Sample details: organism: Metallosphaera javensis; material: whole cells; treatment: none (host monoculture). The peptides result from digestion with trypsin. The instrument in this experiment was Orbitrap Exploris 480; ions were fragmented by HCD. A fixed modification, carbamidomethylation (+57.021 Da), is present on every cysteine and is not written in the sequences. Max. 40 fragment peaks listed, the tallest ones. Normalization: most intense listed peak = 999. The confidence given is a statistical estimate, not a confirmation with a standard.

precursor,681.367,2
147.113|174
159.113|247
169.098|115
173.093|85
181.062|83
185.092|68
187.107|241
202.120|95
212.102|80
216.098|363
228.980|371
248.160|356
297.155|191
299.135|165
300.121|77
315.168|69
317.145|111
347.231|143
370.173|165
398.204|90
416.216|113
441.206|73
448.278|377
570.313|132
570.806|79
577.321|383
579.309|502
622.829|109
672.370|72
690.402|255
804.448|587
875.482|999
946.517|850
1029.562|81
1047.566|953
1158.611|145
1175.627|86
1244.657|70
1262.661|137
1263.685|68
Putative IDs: {"VSQTAANIETVTK": "99%"}
Explained intensity: 86% | Bond coverage: 12 of 12 | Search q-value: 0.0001 | Measured neutral mass: 1360.719 Da
Fragment annotation:
147.113|174 (y1)
159.113|247 (a2)
169.098|115 (b2-H2O)
173.093|85 (internal TA)
181.062|83 (?)
185.092|68 (?)
187.107|241 (b2)
202.120|95 (?)
212.102|80 (?)
216.098|363 (internal SQ)
228.980|371 (?)
248.160|356 (y2)
297.155|191 (b3-H2O)
299.135|165 (internal SQT-H2O)
300.121|77 (?)
315.168|69 (b3)
317.145|111 (internal SQT)
347.231|143 (y3)
370.173|165 (?)
398.204|90 (b4-H2O)
416.216|113 (b4)
441.206|73 (?)
448.278|377 (y4)
570.313|132 (?)
570.806|79 (?)
577.321|383 (y5)
579.309|502 (y11-H2O^2)
622.829|109 (y12-H2O^2)
672.370|72 (precursor-H2O^2)
690.402|255 (y6)
804.448|587 (y7)
875.482|999 (y8)
946.517|850 (y9)
1029.562|81 (y10-H2O)
1047.566|953 (y10)
1158.611|145 (y11-NH3)
1175.627|86 (y11)
1244.657|70 (y12-H2O)
1262.661|137 (y12)
1263.685|68 (?)